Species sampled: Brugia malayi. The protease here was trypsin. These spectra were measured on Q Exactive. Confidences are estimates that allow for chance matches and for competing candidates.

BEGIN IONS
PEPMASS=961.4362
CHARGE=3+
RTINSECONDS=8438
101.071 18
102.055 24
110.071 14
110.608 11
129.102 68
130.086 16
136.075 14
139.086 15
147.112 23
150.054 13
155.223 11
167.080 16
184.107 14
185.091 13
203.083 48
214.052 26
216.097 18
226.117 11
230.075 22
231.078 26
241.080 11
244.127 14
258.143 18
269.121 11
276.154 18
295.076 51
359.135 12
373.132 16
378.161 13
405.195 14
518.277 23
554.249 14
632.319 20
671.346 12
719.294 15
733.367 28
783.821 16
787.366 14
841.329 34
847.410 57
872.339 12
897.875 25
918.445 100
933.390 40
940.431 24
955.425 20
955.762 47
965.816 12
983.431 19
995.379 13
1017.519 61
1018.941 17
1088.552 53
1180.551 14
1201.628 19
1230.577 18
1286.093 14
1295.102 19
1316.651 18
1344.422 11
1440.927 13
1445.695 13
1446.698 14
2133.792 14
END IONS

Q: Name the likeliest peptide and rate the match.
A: M[+15.9949]M[+15.9949]QTENDLDKAQEDLAVANTNLEEK - 99%

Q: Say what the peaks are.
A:
* 918.445 = y8
* 129.102 = y1-H2O
* 1017.519 = y9
* 847.410 = y7
* 1088.552 = y10
* 295.076 = b2
* 955.762 = precursor-NH3(3+)
* 933.390 = b16(2+)
* 841.329 = b14(2+)
* 733.367 = y6
* 231.078 = b2-CH4SO
* 897.875 = b15(2+)
* 102.055 = immonium E
* 518.277 = y4
* 147.112 = y1
* 230.075 = internal ND
* 632.319 = y5
* 955.425 = precursor-H2O(3+)
* 1201.628 = y11
* 276.154 = y2
* 101.071 = immonium Q
* 258.143 = y2-H2O
* 1316.651 = y12
* 216.097 = internal NT
* 1230.577 = y22(2+)
* 783.821 = b13(2+)
* 373.132 = internal QED
* 130.086 = y1-NH3
* 719.294 = b12(2+)
* 244.127 = internal DK
* 405.195 = y3
* 1446.698 = y13 13C
* 1286.093 = y23-NH3(2+)
* 995.379 = b8
* 1445.695 = y13
* 359.135 = b3-CH4SO